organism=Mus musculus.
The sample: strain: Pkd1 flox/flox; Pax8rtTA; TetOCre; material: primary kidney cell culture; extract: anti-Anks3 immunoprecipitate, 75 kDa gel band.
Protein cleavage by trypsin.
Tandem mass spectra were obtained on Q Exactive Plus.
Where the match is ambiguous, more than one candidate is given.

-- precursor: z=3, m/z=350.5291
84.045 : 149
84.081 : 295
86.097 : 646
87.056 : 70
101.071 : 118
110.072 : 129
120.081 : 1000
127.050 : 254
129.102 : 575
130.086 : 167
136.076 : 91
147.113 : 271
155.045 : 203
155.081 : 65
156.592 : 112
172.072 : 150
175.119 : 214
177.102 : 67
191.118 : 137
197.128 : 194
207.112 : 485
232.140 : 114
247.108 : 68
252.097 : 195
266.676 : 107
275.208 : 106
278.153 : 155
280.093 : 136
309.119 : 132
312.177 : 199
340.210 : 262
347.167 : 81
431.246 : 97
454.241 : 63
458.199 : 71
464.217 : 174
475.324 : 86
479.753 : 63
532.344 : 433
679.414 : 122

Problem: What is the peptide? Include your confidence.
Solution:
  GNQAFGSLKK (0.99)

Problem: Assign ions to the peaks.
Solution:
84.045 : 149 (imm(Q-NH3))
84.081 : 295 (imm(K-NH3))
86.097 : 646 (imm(L/I))
87.056 : 70 (imm(N))
101.071 : 118 (imm(Q))
110.072 : 129 (unknown)
120.081 : 1000 (imm(F))
127.050 : 254 (unknown)
129.102 : 575 (y1-H2O)
130.086 : 167 (y1-NH3)
136.076 : 91 (unknown)
147.113 : 271 (y1)
155.045 : 203 (b2-NH3)
155.081 : 65 (unknown)
156.592 : 112 (unknown)
172.072 : 150 (b2)
175.119 : 214 (unknown)
177.102 : 67 (unknown)
191.118 : 137 (unknown)
197.128 : 194 (unknown)
207.112 : 485 (unknown)
232.140 : 114 (unknown)
247.108 : 68 (unknown)
252.097 : 195 (unknown)
266.676 : 107 (y5^2)
275.208 : 106 (y2)
278.153 : 155 (unknown)
280.093 : 136 (unknown)
309.119 : 132 (unknown)
312.177 : 199 (unknown)
340.210 : 262 (y6^2)
347.167 : 81 (unknown)
431.246 : 97 (y8-NH3^2)
454.241 : 63 (unknown)
458.199 : 71 (unknown)
464.217 : 174 (unknown)
475.324 : 86 (y4)
479.753 : 63 (unknown)
532.344 : 433 (y5)
679.414 : 122 (y6)

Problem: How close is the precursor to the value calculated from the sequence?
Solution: By calculation the m/z is 350.5295, which means an error of -1.0 ppm.